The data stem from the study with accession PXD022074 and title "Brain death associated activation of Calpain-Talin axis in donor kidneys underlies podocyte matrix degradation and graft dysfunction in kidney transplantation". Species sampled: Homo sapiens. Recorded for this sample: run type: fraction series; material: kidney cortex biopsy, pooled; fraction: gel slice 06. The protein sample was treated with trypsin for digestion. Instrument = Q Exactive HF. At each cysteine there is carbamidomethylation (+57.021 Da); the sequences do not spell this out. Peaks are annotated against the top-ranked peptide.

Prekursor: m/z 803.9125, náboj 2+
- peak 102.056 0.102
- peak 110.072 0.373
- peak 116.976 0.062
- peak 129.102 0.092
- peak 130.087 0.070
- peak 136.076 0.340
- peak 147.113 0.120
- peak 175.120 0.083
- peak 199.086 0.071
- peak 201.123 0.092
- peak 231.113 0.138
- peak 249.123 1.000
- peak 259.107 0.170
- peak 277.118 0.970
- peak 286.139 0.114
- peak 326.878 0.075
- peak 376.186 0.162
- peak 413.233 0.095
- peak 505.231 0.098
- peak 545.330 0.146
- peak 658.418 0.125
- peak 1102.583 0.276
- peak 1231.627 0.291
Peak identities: y1+ at 147.113 | y5+ at 545.330 | y6+ at 658.418 | y10+ at 1102.583 | y11+ at 1231.627 | b2+ at 277.118 | b3+ at 376.186 | b4+ at 505.231 | y1-H2O+ at 129.102 | y1-NH3+ at 130.087 | b2-H2O+ at 259.107 | a2+ at 249.123 | internal LGD at 286.139 | imm. E at 102.056 | imm. Y at 136.076
Top candidate: [+42.0106]-AYVEANQMLGDLIK (confidence 35%)
Observed mass: 1605.810 Da